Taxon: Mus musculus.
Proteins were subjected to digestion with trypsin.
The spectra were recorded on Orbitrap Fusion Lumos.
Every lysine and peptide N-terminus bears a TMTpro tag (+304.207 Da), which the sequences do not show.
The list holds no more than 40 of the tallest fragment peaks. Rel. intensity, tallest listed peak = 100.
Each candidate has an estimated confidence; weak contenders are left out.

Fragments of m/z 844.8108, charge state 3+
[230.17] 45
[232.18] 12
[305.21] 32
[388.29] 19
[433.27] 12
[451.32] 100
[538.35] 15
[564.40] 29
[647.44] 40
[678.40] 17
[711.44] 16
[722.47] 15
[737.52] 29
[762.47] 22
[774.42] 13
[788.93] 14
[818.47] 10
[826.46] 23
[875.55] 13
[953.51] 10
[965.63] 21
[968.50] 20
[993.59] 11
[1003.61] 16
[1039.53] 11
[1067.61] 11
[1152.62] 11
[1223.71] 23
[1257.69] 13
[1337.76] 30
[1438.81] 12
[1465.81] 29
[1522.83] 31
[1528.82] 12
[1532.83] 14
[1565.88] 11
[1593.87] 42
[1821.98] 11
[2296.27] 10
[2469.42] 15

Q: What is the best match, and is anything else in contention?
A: KVEEENQGAIDM[Oxidation]IK, probability 99%

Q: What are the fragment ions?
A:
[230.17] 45 n/a
[232.18] 12 n/a
[305.21] 32 intact tag
[388.29] 19 n/a
[433.27] 12 n/a
[451.32] 100 y1
[538.35] 15 n/a
[564.40] 29 y2
[647.44] 40 y3-CH4SO
[678.40] 17 n/a
[711.44] 16 y3
[722.47] 15 n/a
[737.52] 29 b1
[762.47] 22 n/a
[774.42] 13 n/a
[788.93] 14 b9-NH3++
[818.47] 10 n/a
[826.46] 23 y4
[875.55] 13 y5-CH4SO
[953.51] 10 n/a
[965.63] 21 b3
[968.50] 20 n/a
[993.59] 11 n/a
[1003.61] 16 y7-CH4SO
[1039.53] 11 n/a
[1067.61] 11 y7
[1152.62] 11 n/a
[1223.71] 23 b5
[1257.69] 13 n/a
[1337.76] 30 b6
[1438.81] 12 n/a
[1465.81] 29 b7
[1522.83] 31 b8
[1528.82] 12 n/a
[1532.83] 14 n/a
[1565.88] 11 a9
[1593.87] 42 b9
[1821.98] 11 b11
[2296.27] 10 n/a
[2469.42] 15 n/a